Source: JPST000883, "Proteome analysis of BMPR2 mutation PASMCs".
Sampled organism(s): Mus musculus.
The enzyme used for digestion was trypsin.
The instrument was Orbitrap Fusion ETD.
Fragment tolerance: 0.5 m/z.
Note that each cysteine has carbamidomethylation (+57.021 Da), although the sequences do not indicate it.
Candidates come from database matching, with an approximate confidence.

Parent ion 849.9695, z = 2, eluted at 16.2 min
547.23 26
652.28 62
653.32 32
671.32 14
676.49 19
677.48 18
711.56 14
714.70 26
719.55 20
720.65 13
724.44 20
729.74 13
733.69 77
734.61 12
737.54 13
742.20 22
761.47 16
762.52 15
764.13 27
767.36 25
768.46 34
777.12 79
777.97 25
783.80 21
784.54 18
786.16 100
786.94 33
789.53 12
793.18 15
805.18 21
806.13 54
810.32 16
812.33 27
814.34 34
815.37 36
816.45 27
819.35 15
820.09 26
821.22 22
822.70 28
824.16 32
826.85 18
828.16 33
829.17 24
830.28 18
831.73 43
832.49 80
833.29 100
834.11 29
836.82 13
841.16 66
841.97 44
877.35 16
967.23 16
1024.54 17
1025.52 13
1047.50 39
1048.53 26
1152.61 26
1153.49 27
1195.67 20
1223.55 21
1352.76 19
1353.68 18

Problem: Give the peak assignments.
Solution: y5 547.23 | y10 1047.50 | b6 652.28 | b9 877.35 | b10 1024.54 | b11 1152.61 | b12 1223.55 | b13 1352.76 | p-H2O^2+ 841.16 | b6 13C 653.32 | b10 13C 1025.52 | y10 13C 1048.53 | b13 13C 1353.68

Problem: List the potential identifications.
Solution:
  TAVSHRPGAFKAELSK (confidence 99%)

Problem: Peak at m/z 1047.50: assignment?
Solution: That's y10 at m/z 1047.50, in other words the last 10 residues (PGAFKAELSK), charge 1+.

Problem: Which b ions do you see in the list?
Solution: b6, b9, b10, b11, b12 and b13.

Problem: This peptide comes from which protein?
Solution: Myeloid-derived growth factor (Mydgf, Q9CPT4), residues 139 to 154.

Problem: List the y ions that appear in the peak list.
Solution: y5 and y10.